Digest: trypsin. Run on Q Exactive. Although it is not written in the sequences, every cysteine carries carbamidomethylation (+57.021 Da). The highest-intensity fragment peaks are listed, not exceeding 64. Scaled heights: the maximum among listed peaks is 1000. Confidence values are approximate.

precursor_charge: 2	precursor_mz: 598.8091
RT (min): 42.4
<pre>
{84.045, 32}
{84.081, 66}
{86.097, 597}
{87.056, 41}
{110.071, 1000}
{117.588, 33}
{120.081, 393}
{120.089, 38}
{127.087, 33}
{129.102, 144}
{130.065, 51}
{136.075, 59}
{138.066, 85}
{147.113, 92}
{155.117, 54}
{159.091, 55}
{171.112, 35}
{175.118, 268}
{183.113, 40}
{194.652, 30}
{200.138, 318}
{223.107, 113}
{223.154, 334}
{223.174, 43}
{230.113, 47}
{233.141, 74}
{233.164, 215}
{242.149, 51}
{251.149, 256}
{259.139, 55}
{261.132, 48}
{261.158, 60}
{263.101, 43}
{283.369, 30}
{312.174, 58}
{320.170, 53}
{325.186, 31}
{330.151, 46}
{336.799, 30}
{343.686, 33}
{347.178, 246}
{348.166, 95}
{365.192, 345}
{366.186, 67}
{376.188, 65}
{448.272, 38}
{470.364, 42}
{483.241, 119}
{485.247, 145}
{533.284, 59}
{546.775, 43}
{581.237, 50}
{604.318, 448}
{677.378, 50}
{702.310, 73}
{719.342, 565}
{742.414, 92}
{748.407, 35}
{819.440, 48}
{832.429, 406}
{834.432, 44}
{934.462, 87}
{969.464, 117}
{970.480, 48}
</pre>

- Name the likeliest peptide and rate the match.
  NLHIN(deam)AWATR
Est. probability: 0.99

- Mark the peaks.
    110.071 imm H
  86.097 imm L/I
  719.342 y6
  604.318 y5
  832.429 y7
  365.192 b3
  223.154 internal LH-CO
  200.138 a2
  175.118 y1
  251.149 internal LH
  347.178 b3-H2O
  485.247 y8(2+)
  348.166 b3-NH3
  533.284 y4
  159.091 imm W
  259.139 y2-NH3
  87.056 a1

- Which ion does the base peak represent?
  The peak at m/z 110.071 comes from imm H, that is, the immonium ion of histidine.

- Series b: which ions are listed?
  b3.

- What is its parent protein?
  Alginate export domain-containing protein (NITMOv2_4425, A0A0K2GIM6), residues 385 to 394.

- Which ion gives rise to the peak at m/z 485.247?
  m/z 485.247 is y8(2+): the last 8 residues (HINAWATR), charge 2+.